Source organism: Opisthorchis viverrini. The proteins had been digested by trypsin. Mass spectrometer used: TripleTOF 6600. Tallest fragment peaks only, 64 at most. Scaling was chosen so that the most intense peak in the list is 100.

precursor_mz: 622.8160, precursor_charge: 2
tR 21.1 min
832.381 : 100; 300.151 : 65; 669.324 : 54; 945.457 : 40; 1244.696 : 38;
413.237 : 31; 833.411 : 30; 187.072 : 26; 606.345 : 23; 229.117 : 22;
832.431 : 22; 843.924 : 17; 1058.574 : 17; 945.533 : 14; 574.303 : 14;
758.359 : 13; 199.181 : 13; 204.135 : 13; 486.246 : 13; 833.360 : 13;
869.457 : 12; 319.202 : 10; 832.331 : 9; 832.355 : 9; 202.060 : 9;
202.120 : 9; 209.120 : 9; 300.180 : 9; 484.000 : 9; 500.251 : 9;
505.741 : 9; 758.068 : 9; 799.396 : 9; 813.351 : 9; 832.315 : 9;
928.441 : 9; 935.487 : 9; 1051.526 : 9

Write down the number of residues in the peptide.
11 residues.

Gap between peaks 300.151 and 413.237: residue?
Delta = 113.086; match: leucine or isoleucine (L/I) (residue mass 113.084).

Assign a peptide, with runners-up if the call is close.
  GELIYSTYNGK, fairly confident

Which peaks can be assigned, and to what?
204.135	y2
669.324	y6
832.381	y7
945.457	y8
187.072	b2
300.151	b3
413.237	b4
928.441	y8-NH3

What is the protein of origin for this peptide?
PDZ/DHR/GLGF domain protein (X801_00420, A0A1S8XAD0), residues 190 to 200.

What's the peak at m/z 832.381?
m/z 832.381 is identified as y7, representing the last 7 residues (YSTYNGK), charge 1+.